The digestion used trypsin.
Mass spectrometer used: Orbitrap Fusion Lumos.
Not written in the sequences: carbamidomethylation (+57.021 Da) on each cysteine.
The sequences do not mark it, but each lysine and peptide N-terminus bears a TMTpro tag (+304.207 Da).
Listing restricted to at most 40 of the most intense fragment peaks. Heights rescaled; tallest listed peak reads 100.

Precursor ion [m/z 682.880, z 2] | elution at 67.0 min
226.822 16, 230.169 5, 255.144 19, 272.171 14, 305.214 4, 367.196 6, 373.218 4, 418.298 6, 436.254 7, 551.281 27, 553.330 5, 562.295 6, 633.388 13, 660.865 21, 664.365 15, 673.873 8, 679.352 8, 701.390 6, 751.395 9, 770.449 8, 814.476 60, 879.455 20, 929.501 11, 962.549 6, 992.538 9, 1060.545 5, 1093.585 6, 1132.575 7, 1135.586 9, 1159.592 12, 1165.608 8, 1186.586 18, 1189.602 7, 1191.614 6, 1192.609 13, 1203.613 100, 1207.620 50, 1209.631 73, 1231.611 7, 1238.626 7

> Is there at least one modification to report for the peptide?
None.

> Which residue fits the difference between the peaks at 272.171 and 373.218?
The residue matching the gap of 101.047 is threonine (T), residue mass 101.048.

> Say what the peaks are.
272.171 -> y2 +PR, 373.218 -> y3 +T, 701.390 -> y6 +SQL, 814.476 -> y7 +L, 929.501 -> y8 +D, 436.254 -> b1 +M, 551.281 -> b2 +D, 664.365 -> b3 +L, 751.395 -> b4 +S, 879.455 -> b5 +Q, 992.538 -> b6 +L, 1093.585 -> b7 +T, 255.144 -> y2-17, 673.873 -> p-18(2+), 305.214 -> intact tag

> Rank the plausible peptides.
1. MDLSQLTPR, 99%

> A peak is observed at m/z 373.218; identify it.
That's y3 at m/z 373.218, in other words the last 3 residues (TPR), charge 1+.